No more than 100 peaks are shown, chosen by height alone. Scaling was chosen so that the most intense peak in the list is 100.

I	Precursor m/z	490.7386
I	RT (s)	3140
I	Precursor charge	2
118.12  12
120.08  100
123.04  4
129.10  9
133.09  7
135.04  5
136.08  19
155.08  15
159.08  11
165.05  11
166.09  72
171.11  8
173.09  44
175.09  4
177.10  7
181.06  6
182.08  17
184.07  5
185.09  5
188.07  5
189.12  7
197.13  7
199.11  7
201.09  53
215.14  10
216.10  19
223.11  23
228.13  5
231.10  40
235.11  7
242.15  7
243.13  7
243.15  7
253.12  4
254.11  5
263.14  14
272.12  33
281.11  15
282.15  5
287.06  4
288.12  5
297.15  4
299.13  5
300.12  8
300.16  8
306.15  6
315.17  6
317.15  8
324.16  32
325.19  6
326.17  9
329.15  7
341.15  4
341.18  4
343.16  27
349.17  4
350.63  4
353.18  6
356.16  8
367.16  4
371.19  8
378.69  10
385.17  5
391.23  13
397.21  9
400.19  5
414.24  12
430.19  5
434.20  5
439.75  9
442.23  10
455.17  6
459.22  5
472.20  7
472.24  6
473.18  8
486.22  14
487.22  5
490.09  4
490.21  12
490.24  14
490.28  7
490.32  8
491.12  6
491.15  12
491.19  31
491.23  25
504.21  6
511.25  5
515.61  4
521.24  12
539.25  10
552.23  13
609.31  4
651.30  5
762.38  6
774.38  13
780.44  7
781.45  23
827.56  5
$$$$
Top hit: AEAAVSQTGF
Chance of being right: 0.99
PTMs: none
Matched intensity: 44%
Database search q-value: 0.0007
From protein: Angiogenic factor with G patch and FHA domains 1 (AGGF1, Q8N302)
Protein positions: 198-207
Measured neutral mass: 979.463 Da
Fragment ions:
- 120.08: imm F
- 159.08: int TG
- 166.09: y1
- 171.11: int AV
- 173.09: a2
- 201.09: b2
- 216.10: int SQ
- 223.11: y2
- 242.15: int AAV
- 254.11: b3-H2O
- 272.12: b3
- 299.13: int SQT-H2O
- 306.15: y3-H2O
- 315.17: a4
- 317.15: int SQT
- 324.16: y3
- 343.16: b4
- 371.19: int EAAV
- 414.24: a5
- 434.20: y4-H2O
- 442.23: b5
- 511.25: b6-H2O
- 521.24: y5-H2O
- 539.25: y5
- 762.38: y8-H2O

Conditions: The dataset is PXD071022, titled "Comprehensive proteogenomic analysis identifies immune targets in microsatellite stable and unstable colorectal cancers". The specimen is from Homo sapiens. The peptides were not produced by a protease digestion step. Instrument for these spectra: Orbitrap Ascend.